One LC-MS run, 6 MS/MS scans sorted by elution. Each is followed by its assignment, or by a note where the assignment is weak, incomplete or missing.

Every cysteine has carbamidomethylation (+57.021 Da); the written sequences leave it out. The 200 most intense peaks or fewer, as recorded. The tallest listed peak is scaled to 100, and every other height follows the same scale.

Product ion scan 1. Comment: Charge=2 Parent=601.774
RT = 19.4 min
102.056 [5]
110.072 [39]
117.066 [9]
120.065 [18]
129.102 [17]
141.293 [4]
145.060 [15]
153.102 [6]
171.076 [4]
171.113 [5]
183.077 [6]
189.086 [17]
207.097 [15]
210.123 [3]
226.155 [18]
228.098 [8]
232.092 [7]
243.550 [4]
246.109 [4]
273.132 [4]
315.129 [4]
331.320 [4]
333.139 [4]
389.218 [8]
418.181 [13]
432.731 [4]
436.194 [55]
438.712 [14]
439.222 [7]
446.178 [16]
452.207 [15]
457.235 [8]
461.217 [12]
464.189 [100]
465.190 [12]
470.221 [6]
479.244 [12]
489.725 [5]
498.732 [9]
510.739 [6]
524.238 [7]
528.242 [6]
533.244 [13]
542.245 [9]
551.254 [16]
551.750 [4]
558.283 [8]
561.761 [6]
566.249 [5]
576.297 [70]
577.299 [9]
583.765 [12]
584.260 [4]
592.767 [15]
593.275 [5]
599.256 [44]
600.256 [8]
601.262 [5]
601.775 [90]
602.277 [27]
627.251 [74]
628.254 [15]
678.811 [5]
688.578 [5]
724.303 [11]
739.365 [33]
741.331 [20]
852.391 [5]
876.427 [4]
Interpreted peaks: no assignments
Suggested sequence: no confident match

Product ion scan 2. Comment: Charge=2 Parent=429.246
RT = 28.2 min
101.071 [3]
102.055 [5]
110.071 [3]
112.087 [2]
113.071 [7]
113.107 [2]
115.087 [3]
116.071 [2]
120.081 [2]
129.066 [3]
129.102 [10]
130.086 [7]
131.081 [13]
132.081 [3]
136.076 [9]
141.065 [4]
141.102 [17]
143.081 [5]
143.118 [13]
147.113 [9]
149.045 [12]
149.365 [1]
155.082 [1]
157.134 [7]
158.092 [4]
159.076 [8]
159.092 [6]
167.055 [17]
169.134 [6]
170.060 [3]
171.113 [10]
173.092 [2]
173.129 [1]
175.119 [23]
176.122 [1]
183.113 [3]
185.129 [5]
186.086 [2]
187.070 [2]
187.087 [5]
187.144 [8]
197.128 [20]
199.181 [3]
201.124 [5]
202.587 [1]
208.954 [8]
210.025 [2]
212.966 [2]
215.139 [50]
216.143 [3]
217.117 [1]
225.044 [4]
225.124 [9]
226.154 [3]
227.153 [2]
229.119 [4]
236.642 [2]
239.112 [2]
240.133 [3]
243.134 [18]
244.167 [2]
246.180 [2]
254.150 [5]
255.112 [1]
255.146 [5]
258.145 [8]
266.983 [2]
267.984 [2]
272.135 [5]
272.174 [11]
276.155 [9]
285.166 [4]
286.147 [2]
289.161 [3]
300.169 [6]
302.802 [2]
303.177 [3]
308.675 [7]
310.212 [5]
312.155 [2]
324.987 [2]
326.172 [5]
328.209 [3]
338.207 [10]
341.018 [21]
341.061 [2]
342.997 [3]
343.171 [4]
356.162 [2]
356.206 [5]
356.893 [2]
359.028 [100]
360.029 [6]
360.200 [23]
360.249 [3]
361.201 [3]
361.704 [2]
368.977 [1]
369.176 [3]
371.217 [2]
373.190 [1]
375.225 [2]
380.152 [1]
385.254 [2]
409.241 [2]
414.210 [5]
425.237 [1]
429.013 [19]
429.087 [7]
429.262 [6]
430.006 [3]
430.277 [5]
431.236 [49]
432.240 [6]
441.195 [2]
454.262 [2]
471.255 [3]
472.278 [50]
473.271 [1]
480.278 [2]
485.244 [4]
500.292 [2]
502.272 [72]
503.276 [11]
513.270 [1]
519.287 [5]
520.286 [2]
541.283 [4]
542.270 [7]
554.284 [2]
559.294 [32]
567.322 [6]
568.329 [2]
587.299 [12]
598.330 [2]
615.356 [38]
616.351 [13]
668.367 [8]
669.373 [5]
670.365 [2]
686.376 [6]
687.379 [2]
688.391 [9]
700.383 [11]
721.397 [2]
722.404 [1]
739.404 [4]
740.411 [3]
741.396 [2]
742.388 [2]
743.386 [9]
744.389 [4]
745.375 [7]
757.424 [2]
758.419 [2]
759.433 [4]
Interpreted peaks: 175.119 (y1) | 289.161 (y2) | 360.200 (y3) | 431.236 (y4) | 502.272 (y5) | 615.356 (y6) | 243.134 (b2) | 158.092 (y1-NH3) | 272.135 (y2-NH3) | 343.171 (y3-NH3) | 414.210 (y4-NH3) | 485.244 (y5-NH3) | 598.330 (y6-NH3) | 225.124 (b2-H2O) | 338.207 (b3-H2O) | 409.241 (b4-H2O) | 480.278 (b5-H2O) | 102.055 (a1) | 215.139 (a2) | 112.087 (imm. R-NH3) | 176.122 (y1 iso1) | 216.143 (a2 iso1) | 361.201 (y3 iso1) | 432.240 (y4 iso1) | 503.276 (y5 iso1)
Suggested sequence: ELIAAANR - very strong, 98%
Share of listed intensity explained: 31%
Probably mixed in: GTLDPVEK/2 at m/z 429.73, with 147.113 (y1) | 159.076 (b2) | 276.155 (y2) | 375.225 (y3) | 472.278 (y4) | 587.299 (y5) | 700.383 (y6)

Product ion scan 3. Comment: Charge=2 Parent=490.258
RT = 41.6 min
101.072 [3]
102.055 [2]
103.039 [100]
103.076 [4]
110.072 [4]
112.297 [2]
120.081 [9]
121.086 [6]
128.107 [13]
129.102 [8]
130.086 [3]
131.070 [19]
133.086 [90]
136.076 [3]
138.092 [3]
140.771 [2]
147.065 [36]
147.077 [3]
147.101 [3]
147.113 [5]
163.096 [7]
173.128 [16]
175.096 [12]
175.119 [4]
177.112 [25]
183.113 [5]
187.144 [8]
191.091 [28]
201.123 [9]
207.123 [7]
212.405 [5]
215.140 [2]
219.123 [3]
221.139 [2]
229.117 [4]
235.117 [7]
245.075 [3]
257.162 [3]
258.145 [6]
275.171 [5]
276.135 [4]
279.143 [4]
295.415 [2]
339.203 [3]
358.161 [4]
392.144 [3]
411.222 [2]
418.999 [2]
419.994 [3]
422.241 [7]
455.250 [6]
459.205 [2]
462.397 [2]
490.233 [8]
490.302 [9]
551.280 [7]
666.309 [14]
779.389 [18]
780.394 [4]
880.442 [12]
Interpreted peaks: no assignments
Suggested sequence: unknown

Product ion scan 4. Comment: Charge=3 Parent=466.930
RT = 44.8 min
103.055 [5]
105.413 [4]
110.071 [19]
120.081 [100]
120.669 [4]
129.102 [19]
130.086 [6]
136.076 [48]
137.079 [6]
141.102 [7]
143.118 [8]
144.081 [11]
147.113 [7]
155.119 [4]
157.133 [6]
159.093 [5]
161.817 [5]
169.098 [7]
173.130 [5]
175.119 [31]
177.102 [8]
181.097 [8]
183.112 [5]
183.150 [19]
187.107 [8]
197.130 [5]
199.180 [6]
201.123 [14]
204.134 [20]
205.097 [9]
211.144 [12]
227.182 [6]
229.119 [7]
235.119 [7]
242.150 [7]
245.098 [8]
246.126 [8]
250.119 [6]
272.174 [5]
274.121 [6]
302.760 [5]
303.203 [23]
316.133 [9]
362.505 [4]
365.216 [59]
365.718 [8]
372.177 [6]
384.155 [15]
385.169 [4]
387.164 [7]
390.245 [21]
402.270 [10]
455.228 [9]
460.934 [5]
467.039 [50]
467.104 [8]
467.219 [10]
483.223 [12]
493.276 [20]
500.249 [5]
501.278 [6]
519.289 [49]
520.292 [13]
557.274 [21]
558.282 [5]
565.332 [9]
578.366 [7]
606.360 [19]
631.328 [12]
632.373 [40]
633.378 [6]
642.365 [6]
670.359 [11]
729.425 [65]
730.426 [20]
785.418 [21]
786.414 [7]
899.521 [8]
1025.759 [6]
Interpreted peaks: no assignments
Suggested sequence: unidentified

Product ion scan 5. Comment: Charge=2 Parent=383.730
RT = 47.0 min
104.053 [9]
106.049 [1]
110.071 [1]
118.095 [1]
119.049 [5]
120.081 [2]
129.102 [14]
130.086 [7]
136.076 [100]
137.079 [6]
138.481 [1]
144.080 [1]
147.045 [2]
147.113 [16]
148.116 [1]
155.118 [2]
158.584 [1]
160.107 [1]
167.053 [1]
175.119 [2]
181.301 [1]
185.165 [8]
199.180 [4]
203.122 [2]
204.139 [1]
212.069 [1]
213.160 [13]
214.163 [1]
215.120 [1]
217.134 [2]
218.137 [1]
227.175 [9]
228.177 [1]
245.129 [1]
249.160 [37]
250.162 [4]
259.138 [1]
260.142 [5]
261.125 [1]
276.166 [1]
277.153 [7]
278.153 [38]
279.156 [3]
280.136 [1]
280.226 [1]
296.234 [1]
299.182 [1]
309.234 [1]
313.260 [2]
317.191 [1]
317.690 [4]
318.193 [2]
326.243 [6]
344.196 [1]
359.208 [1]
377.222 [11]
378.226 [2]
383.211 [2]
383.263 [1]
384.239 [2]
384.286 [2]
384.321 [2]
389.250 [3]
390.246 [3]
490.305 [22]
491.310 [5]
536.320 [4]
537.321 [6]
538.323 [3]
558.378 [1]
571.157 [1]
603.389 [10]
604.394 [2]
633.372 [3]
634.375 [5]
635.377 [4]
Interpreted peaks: no assignments
Suggested sequence: no reliable match

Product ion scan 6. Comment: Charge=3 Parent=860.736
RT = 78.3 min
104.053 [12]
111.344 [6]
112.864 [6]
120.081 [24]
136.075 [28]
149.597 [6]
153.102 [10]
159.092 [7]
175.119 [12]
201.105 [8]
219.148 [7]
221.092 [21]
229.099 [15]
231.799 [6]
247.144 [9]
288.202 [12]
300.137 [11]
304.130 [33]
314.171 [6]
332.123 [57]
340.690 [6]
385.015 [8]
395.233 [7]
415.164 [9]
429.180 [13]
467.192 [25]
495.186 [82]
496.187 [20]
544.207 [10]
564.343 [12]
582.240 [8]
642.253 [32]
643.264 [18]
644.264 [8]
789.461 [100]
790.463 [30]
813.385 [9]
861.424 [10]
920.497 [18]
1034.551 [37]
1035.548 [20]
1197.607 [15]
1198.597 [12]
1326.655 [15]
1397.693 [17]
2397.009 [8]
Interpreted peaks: no assignments
Suggested sequence: unidentified

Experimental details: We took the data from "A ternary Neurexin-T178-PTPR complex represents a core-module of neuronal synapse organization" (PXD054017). The study covers Mus musculus and Rattus norvegicus. Proteins were proteolysed with trypsin.